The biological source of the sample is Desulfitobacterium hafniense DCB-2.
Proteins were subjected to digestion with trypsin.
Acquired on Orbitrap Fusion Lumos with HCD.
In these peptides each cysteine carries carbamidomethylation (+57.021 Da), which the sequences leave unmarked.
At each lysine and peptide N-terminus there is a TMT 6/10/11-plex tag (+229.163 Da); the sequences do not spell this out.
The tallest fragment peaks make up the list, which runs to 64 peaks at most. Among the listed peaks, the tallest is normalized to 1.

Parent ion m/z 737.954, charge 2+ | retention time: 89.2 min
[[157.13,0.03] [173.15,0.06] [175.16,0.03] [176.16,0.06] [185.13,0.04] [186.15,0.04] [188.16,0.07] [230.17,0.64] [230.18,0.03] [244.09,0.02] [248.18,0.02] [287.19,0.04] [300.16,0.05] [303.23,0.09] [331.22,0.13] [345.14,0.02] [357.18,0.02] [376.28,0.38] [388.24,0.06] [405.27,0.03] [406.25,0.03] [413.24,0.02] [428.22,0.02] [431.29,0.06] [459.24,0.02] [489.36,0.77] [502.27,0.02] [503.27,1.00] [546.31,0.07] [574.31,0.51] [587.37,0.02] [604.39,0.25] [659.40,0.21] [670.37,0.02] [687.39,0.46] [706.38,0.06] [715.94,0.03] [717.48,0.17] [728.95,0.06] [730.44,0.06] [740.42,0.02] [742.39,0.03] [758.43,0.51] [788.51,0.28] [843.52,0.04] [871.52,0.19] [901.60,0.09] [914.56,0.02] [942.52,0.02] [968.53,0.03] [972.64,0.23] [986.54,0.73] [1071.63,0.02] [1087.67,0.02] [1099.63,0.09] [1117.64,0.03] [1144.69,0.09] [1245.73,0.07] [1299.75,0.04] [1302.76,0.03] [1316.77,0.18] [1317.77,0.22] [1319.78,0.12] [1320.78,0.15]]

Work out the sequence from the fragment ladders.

From precursor m/z 737.954 and charge 2+, the neutral mass comes to 1473.893 Da.

The y series goes from the C-terminus, and its starting value is water plus a proton (19.018):
y1 376.28: +357.26 = K(+229.16)
y2 489.36: +113.08 = L/I
y3 604.39: +115.03 = D
y4 717.48: +113.09 = L/I
y5 788.51: +71.03 = A
y6 901.60: +113.09 = L/I
y7 972.64: +71.04 = A
y8 1087.67: +115.03 = D
y9 1144.69: +57.02 = G
Subtracting the last y ion from MH+: 330.21 = T with the terminal +229.16

Starting from a proton (1.007), the b series reads from the N-terminus:
b1 331.22: +330.21 = T with the terminal +229.16
b2 388.24: +57.02 = G
b3 503.27: +115.03 = D
b4 574.31: +71.04 = A
b5 687.39: +113.08 = L/I
b6 758.43: +71.04 = A
b7 871.52: +113.09 = L/I
b8 986.54: +115.02 = D
b9 1099.63: +113.09 = L/I
Final b -> MH+ less water: 357.26 = K(+229.16)

Result: TGDAIAIDIK, 1473.881 Da (calculated). The ladders do not distinguish L from I.

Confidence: firm
Peak annotations: b3+ at 503.27, y2+ at 489.36, b8+ at 986.54, intact tag at 230.17, b4+ at 574.31, b6+ at 758.43, b5+ at 687.39, y1+ at 376.28, y5+ at 788.51, y3+ at 604.39, y7+ at 972.64, a5+ at 659.40, b7+ at 871.52, y4+ at 717.48, b1+ at 331.22, y9+ at 1144.69, a1+ at 303.23, y6+ at 901.60, b9+ at 1099.63, a4+ at 546.31, b2+ at 388.24, a6+ at 730.44, prec-H2O++ at 728.95, int. DAI at 300.16, a7+ at 843.52, int. AI at 185.13, b8-H2O+ at 968.53, int. AI-CO at 157.13, y8+ at 1087.67, int. GDA at 244.09, int. IAID at 413.24, b6-H2O+ at 740.42, int. GDAI at 357.18, y3-NH3+ at 587.37, a9+ at 1071.63